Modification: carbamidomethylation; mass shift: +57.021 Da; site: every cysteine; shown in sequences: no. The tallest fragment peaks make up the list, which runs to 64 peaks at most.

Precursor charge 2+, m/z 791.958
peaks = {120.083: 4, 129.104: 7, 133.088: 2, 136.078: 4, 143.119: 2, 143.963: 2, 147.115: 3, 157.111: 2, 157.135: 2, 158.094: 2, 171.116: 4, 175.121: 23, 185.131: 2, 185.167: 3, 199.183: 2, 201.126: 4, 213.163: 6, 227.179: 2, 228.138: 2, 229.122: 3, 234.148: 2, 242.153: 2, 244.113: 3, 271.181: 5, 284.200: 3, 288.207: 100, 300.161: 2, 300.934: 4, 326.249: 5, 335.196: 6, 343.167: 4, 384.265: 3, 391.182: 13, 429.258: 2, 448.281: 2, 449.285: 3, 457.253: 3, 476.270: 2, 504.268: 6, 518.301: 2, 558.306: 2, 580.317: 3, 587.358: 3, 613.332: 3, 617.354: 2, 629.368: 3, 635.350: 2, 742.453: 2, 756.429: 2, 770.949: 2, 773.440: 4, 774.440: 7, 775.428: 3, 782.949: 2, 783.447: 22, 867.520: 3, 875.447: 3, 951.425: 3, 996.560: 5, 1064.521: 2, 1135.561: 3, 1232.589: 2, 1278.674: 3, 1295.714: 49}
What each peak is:
288.207 → y2
1295.714 → b11
175.121 → y1
783.447 → p-NH3++
271.181 → y2-NH3
996.560 → b8
201.126 → DL-CO internal
867.520 → b7
229.122 → DL internal
587.358 → y5
227.179 → LL internal
158.094 → y1-NH3
157.135 → LA-CO internal
782.949 → p-H2O++
157.111 → y1-H2O
228.138 → LN internal
199.183 → LL-CO internal
242.153 → LQ internal
300.161 → LAD internal
185.131 → LA internal
Interpretation: RLNLLQEELADLR
Confidence in the match: 0.90
Modified residues: none | Molecular formula: C68H119N21O22 | Calculated mass: 1581.8839 Da | Share of listed intensity explained: 61% | Source protein: Chaperone protein ClpB (clpB, A0A5F0MCG8) | Protein positions: 442-454 | Observed mass: 1581.901 Da

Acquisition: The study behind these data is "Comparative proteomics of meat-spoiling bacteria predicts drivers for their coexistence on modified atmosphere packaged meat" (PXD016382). Cleaved with trypsin. Setup: Q Exactive HF-X, HCD.